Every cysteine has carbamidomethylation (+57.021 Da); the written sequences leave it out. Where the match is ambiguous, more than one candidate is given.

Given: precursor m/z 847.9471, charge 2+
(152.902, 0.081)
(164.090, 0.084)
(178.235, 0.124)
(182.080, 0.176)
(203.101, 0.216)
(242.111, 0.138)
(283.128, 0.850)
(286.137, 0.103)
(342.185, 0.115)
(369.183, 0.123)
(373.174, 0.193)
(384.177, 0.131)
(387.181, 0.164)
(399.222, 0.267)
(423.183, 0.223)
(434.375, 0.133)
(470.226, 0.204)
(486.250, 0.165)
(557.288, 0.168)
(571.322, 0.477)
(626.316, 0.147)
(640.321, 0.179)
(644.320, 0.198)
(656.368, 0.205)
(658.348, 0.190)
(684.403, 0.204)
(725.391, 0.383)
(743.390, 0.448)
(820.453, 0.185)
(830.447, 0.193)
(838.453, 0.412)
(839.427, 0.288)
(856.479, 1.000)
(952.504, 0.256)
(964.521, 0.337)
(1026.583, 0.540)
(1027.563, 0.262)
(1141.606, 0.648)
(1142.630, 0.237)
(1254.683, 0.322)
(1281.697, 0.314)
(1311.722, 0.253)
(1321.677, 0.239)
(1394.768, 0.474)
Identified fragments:
m/z 182.080: y1+ +Y
m/z 283.128: y2+ +T
m/z 384.177: y3+ +T
m/z 839.427: y8+
m/z 952.504: y9+ +I
m/z 373.174: b3+ +DKE
m/z 486.250: b4+ +L
m/z 644.320: b6+ +GT
m/z 743.390: b7+ +V
m/z 856.479: b8+ +I
m/z 1026.583: b10+ +GI
m/z 1141.606: b11+ +D
m/z 1254.683: b12+ +L
m/z 1311.722: b13+ +G
m/z 656.368: b13++
m/z 423.183: y4-H2O+
m/z 626.316: b6-H2O+
m/z 725.391: b7-H2O+
m/z 838.453: b8-H2O+
m/z 1394.768: b14-H2O+
m/z 203.101: internal TT
m/z 399.222: internal IGID
Candidates, best first: {"DKELGTVIGIDLGTTY": "99%"}
Mods: none; Molecular formula: C75H123N17O27; Monoisotopic mass: 1693.8774 Da; Explained intensity: 65%; Backbone bonds with an ion: 11 of 15; Protein match: Endoplasmic reticulum chaperone BiP (Hsc70-3, P29844); Protein's organism: Drosophila melanogaster; Termini: one end was not made by the enzyme; Order not shown by the fragments: D1-E3, G5-T6, G9-I10

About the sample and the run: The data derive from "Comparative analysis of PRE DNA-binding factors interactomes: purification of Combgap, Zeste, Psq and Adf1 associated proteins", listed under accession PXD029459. The sample was obtained from Drosophila melanogaster. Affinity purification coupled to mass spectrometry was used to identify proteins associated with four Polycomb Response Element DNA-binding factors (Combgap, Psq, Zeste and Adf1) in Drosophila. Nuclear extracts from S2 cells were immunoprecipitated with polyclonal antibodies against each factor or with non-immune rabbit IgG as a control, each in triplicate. Recorded for this sample: strain: S2 cells; material: nuclear extract; extract: immunoprecipitation eluate. Proteolysis: trypsin. Spectrometer: Orbitrap Fusion Lumos.